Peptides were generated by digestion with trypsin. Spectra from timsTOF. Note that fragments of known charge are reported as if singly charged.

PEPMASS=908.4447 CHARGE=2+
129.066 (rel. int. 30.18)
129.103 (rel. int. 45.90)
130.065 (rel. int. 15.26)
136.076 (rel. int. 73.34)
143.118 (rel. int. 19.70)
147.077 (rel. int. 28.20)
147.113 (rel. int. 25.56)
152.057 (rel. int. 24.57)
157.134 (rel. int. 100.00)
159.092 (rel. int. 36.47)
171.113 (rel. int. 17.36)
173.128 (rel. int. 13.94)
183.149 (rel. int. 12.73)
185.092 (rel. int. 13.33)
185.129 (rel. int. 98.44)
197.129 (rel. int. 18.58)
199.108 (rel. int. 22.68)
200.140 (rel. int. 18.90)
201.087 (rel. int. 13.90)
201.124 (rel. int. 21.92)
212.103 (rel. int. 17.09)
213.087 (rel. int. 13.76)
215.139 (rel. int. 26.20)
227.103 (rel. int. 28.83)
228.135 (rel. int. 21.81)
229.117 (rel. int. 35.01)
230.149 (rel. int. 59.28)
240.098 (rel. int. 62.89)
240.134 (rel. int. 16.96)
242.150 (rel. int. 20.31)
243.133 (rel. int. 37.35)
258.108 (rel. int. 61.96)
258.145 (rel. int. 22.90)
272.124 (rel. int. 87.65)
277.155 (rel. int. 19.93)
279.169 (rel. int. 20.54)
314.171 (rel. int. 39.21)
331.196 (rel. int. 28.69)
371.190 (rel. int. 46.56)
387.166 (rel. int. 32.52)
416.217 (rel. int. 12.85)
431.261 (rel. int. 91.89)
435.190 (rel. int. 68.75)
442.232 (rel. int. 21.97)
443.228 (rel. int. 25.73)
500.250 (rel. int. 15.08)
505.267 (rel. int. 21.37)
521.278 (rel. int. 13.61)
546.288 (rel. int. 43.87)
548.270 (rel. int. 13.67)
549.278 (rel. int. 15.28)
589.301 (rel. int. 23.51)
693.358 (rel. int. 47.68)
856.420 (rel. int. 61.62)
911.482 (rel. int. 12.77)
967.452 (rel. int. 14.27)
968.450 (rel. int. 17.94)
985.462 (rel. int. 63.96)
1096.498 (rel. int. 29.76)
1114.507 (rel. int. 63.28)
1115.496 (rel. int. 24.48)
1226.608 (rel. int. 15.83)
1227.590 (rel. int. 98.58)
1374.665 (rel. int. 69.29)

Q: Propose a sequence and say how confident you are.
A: ALEQFLQ[Deamidated]EYFDGNLK
How sure: confident
Competing matches: none found

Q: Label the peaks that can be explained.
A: 129.103 y1-H2O; 136.076 Y immonium; 147.113 y1; 157.134 a2; 185.129 b2; 200.140 int NL-CO; 215.139 int LE-CO; 228.135 int NL; 240.098 int EQ-H2O; 243.133 int LE; 258.108 int EQ; 314.171 b3; 371.190 int LEQ; 431.261 y4; 442.232 b4; 546.288 y5; 589.301 b5; 693.358 y6; 856.420 y7; 967.452 y8-H2O; 985.462 y8; 1096.498 y9-H2O; 1114.507 y9; 1227.590 y10; 1374.665 y11

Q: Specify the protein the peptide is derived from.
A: Protein disulfide-isomerase A3 (Pdia3, P27773), residues 348 to 362.

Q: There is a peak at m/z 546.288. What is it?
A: The peak at m/z 546.288 is assigned to y5, which represents the last 5 residues (DGNLK), charge 1+.

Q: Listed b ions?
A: b2, b3, b4 and b5.

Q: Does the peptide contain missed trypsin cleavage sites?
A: Zero.